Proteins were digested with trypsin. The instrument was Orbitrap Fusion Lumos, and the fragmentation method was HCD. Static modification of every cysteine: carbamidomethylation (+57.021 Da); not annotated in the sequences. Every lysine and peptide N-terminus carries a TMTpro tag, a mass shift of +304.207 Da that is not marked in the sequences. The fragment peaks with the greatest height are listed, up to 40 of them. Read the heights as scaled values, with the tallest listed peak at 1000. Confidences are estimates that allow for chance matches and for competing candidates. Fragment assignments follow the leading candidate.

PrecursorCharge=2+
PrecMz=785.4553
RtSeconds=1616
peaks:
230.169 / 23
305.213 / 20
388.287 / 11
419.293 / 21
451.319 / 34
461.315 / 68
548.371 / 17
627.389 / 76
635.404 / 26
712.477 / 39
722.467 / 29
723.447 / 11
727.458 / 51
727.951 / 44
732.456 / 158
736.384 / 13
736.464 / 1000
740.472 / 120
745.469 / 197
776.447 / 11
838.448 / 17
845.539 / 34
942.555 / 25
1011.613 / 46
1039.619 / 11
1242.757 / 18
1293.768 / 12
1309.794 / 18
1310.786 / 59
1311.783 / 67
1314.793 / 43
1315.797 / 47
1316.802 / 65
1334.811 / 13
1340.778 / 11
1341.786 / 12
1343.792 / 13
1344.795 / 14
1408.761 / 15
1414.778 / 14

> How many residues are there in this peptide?
It contains 8 residues.

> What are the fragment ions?
451.319 y(1) +K
635.404 y(3) +PS
732.456 y(4) +P
845.539 y(5) +L
461.315 b(1) +R
838.448 b(4) +PS(ph)L
1011.613 y(7)-H3PO4
627.389 b(3)-H3PO4
740.472 b(4)-H3PO4
736.464 precursor-H3PO4 2+
776.447 precursor-H2O 2+
305.213 tag ion

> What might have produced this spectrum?
1. RPS(ph)LPPSK (confidence 99%)

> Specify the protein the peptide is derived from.
Zinc finger CCCH domain-containing protein 14 (ZC3H14, Q6PJT7), residues 341 to 348.

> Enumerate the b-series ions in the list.
b1 and b4.

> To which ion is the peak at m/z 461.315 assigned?
m/z: 461.315 | Ion: b(1) | Description: the first residue (R), charge 1+

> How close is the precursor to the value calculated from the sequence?
The calculated m/z is 785.4541, so the error is +1.5 ppm.